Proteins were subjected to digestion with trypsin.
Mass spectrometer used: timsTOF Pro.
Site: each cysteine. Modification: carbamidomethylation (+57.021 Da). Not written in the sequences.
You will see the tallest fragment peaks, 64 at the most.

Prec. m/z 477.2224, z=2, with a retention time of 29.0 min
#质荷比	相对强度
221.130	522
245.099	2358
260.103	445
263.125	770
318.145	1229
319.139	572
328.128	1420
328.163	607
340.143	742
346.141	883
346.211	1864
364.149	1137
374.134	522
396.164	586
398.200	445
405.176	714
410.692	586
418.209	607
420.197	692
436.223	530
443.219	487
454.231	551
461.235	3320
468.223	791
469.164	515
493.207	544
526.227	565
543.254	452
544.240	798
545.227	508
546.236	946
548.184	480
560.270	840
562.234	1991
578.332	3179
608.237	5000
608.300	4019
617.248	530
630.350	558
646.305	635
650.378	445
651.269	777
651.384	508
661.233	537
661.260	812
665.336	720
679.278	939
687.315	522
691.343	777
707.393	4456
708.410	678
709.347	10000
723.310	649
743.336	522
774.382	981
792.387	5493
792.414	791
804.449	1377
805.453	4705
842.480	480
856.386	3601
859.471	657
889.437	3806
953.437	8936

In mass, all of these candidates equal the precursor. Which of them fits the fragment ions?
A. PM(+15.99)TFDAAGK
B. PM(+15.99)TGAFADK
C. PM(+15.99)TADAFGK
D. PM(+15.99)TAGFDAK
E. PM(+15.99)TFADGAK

Candidate A. The b and y ion matches total 10 for A, 5 for B, 5 for C, 5 for D and 8 for E.

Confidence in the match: 99%
Fragment matches:
- 245.099: b2
- 318.145: a3
- 328.128: b3-H2O
- 346.141: b3
- 346.211: y4
- 364.149: TFD internal
- 405.176: FDAA internal
- 443.219: y5-H2O
- 461.235: y5
- 468.223: parent-H2O++
- 493.207: b4
- 544.240: b5-CH4SO
- 608.237: b5
- 608.300: y6
- 661.260: b6-H2O
- 679.278: b6
- 691.343: y7-H2O
- 709.347: y7
- 743.336: b8-CH4SO
- 792.387: y8-CH4SO
- 856.386: y8
- 953.437: parent